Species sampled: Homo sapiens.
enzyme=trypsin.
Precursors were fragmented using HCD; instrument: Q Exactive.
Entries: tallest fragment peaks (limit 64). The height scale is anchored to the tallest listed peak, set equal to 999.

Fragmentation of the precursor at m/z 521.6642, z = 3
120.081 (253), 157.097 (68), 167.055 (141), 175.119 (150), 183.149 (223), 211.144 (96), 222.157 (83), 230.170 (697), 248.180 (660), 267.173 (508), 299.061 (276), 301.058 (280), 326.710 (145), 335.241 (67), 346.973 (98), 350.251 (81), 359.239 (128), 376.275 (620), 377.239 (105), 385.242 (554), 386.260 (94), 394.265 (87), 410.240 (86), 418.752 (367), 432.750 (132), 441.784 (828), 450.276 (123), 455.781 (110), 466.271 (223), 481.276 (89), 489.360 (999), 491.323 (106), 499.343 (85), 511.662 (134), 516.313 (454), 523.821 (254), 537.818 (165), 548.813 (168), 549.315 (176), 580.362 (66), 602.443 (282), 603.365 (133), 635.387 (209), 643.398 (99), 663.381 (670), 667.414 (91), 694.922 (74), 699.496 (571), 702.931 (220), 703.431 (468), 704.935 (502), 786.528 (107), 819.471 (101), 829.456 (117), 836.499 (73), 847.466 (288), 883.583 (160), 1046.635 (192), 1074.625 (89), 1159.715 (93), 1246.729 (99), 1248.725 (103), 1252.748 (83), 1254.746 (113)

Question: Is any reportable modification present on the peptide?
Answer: Yes, as follows: a TMT 6/10/11-plex tag on the N-terminus and a TMT 6/10/11-plex tag on K9.

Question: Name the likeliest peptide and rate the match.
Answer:
1) (tmt)-FRFPSPILK(tmt), 0.99

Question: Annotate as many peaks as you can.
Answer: 120.081 is imm F, 230.170 is whole tag, 267.173 is b2^2, 350.251 is y4^2, 376.275 is y1, 377.239 is b1, 432.750 is b5^2, 481.276 is b6^2, 489.360 is y2, 516.313 is b2-NH3, 537.818 is b7^2, 602.443 is y3, 663.381 is b3-NH3, 699.496 is y4, 786.528 is y5, 847.466 is b5-NH3, 883.583 is y6, 1046.635 is a7, 1074.625 is b7

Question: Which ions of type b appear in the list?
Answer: b1, b2, b5, b6 and b7.

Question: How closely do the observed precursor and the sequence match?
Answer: By calculation the m/z is 521.6656, which means an error of -2.7 ppm.

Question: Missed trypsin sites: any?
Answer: The missed-cleavage count is 1, with no cut after R2.